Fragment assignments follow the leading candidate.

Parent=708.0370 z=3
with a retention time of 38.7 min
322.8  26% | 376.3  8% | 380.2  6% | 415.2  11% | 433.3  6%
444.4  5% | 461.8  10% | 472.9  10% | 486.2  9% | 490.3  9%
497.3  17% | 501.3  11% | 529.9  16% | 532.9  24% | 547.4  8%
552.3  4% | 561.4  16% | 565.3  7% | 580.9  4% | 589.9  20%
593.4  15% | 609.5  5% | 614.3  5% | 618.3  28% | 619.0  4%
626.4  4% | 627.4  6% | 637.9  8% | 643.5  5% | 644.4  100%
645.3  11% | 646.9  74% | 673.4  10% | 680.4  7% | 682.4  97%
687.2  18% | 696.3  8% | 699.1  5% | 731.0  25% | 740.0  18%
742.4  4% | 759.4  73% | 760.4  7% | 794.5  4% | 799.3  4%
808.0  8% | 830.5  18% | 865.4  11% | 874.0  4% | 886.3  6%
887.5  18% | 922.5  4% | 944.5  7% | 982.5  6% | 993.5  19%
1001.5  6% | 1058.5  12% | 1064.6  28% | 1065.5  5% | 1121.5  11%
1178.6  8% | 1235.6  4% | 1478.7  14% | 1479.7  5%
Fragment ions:
y4++: 322.8
y1: 376.3
y5++: 380.2
y7++: 444.4
b8++: 461.8
y8++: 472.9
y2: 490.3
b9++: 497.3
y9++: 501.3
y10++: 529.9
b10++: 532.9
y3: 547.4
b11-H2O++: 552.3
b11++: 561.4
b12-H2O++: 580.9
b12++: 589.9
b3: 593.4
b13-H2O++: 609.5
b13++: 618.3
y4-H2O: 626.4
y4-NH3: 627.4
b14-H2O++: 637.9
y4: 644.4
y4 13C: 645.3
b14++: 646.9
b15-H2O++: 673.4
b4: 680.4
b15++: 682.4
b16-H2O++: 731.0
b16++: 740.0
y5-NH3: 742.4
y5: 759.4
y5 13C: 760.4
b6: 794.5
b18-H2O++: 808.0
y6: 830.5
b7: 865.4
b19++: 874.0
y7: 887.5
b8: 922.5
y8: 944.5
b9: 993.5
y9: 1001.5
y10: 1058.5
b10: 1064.6
b10 13C: 1065.5
b11: 1121.5
b12: 1178.6
b13: 1235.6
b16: 1478.7
b16 13C: 1479.7
Call: [TMT6plex]-SYLSGGAGAAGGGGADPGNK[TMT6plex] (confident)
Modified residues: a TMT 6/10/11-plex tag on the N-terminus and a TMT 6/10/11-plex tag on K20
Molecular formula: C84[13C]8H146N24[15N]2O31
Error: +1.7 ppm
Intensity explained: 90%
Cleavages seen: 16 of 19
Source protein: Transcriptional repressor protein YY1 (YY1, P25490)
Protein positions: 184-203
Precursor neutral mass: 2121.089 Da
Order not fixed by the main ion series: S1-L3

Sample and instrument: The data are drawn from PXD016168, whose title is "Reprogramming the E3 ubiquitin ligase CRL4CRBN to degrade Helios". Source species: Homo sapiens. Conditions of this sample: run type: fraction series; strain: Jurkat; material: cells; health: T-cell acute lymphoblastic leukemia cell line; time: 4 hours; tmt channels: vehicle (DMSO) x3, ALV1 1 µM, ALV2 1 µM; fraction: 3. Enzymatic digestion was performed using trypsin. Tandem mass spectra were obtained on Orbitrap Fusion Lumos by means of CID fragmentation. Low-resolution MS/MS; allow 0.5 m/z on fragment masses.